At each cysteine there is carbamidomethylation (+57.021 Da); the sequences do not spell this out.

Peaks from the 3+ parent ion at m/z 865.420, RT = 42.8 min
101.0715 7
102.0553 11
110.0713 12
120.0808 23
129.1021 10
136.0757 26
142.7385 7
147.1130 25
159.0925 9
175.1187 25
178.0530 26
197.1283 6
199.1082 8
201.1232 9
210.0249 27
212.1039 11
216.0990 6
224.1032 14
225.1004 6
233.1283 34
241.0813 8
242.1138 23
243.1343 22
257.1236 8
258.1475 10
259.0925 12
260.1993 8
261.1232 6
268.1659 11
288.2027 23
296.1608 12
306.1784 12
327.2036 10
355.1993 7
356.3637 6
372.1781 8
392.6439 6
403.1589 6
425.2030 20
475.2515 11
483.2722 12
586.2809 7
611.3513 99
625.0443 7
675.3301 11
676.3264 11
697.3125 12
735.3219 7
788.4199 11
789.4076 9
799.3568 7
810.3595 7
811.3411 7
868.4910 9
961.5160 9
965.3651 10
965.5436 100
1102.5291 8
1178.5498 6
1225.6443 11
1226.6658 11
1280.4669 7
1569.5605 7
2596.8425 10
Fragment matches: 175.1187: y1, 288.2027: y2, 611.3513: y5, 306.1784: y5²⁺, 868.4910: y8, 965.5436: y9, 483.2722: y9²⁺, 1225.6443: y11, 212.1039: b2-H2O, 697.3125: b6-NH3, 101.0715: a1, 224.1032: int. PGS-H2O, 242.1138: int. PGS, 355.1993: int. PGSL, 102.0553: imm(E), 136.0757: imm(Y)
Putative peptide: QTLQNEYSSTDTPYPGSLPPELR picked at isotope +1
Confidence: 85%
Competing matches: -
Modifications: none
Elemental formula: C113H173N29O41
Share of listed intensity explained: 43%
Observed mass: 2593.238 Da (M+1 peak)
Residues the ladder does not order: Q1-T12, P13-Y14, G16-L18, P19-E21

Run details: Organism(s): Homo sapiens. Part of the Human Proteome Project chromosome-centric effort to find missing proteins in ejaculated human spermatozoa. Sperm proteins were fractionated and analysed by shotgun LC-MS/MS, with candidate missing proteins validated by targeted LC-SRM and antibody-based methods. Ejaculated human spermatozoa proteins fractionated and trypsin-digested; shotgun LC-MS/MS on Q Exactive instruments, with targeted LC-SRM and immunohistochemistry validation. Enzyme: trypsin. Peptide fragmentation: HCD.